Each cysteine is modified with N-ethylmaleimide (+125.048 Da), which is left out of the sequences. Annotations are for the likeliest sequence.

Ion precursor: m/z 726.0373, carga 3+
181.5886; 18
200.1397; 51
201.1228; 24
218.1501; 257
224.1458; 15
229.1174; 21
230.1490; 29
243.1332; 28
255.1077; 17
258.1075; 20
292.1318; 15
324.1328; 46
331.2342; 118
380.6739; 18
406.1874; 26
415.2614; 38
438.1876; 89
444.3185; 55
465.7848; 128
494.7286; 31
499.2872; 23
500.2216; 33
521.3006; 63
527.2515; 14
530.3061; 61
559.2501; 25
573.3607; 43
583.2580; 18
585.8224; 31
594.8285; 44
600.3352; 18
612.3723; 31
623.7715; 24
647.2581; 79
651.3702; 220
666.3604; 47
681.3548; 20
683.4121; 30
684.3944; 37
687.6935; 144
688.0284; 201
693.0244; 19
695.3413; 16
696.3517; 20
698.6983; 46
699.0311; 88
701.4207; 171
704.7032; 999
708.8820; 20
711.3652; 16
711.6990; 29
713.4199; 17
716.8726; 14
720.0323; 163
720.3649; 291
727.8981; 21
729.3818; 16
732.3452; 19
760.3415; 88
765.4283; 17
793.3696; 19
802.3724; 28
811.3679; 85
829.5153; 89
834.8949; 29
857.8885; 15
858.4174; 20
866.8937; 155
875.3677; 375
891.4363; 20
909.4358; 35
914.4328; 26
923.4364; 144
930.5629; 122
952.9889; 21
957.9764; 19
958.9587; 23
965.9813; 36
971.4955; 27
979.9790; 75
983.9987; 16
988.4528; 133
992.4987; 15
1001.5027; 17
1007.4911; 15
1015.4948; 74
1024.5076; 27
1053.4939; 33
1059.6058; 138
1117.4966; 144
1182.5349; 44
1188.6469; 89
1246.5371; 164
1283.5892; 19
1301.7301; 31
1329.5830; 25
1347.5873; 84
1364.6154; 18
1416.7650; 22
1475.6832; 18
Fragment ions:
y2 +AK 218.15
y3 +L 331.23
y4 +I 444.32
y5 +E 573.36
y6 +Q 701.42
y7 +K 829.52
y7^2+ 415.26
y8 +T 930.56
y8^2+ 465.78
y9 +E 1059.61
y9^2+ 530.31
y10 +E 1188.65
y10^2+ 594.83
y11 +L 1301.73
y11^2+ 651.37
y12 +D 1416.77
y12^2+ 708.88
y13^2+ +L 765.43
y16^2+ +NNM(ox) 952.99
y17^3+ +R 687.69
b4 500.22
b5 +M(ox) 647.26
b5^2+ 324.13
b6 +L 760.34
b6^2+ 380.67
b7 +D 875.37
b7^2+ 438.19
b8 +L 988.45
b8^2+ 494.73
b9 +E 1117.50
b9^2+ 559.25
b10 +E 1246.54
b10^2+ 623.77
b11 +T 1347.59
b12 +K 1475.68
b13^2+ +Q 802.37
b14^2+ +E 866.89
b15^2+ +I 923.44
b16^2+ +L 979.98
b17^2+ +A 1015.49
y2-H2O 200.14
y2-NH3 201.12
y6-H2O 683.41
y6-NH3 684.39
y9-H2O^2+ 521.30
y10-H2O^2+ 585.82
b2-NH3 255.11
b5-CH4SO 583.26
b7-CH4SO 811.37
b9-CH4SO 1053.49
b10-CH4SO 1182.53
b11-CH4SO 1283.59
b11-H2O 1329.58
b13-H2O^2+ 793.37
b14-H2O^2+ 857.89
b15-H2O^2+ 914.43
a6 732.35
parent-CH4SO^3+ 704.70
parent-H2O^3+ 720.03
parent-NH3^3+ 720.36
int. LD 229.12
int. TK 230.15
int. LE 243.13
int. QE 258.11
int. KQEI 499.29
y17^3+ M+1 688.03
Top hit: DRNNM(ox)LDLEETKQEILAK
Chance of being right: 0.98
Mods: oxidation on M5 | Calculated mass: 2175.0841 Da | Error: +2.7 ppm | Intensity explained: 88% | Source protein: Nuclear autoantigenic sperm protein homolog (Nasp, Q9I7K6) | Residues: 373-390 | Taxon: Drosophila melanogaster | Precursor neutral mass: 2175.090 Da | Order taken from the database: none

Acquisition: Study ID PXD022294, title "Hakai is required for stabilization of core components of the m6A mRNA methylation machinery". Origin (species): Drosophila melanogaster. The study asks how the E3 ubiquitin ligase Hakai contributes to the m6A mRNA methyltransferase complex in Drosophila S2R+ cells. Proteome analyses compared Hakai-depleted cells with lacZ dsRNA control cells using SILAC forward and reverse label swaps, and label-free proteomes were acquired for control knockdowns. The sample: strain: S2R+; material: cells; silac mix: Hakai knockdown (heavy) vs lacZ control knockdown (light), forward. The digestion used trypsin. Acquisition: HCD on Q Exactive Plus.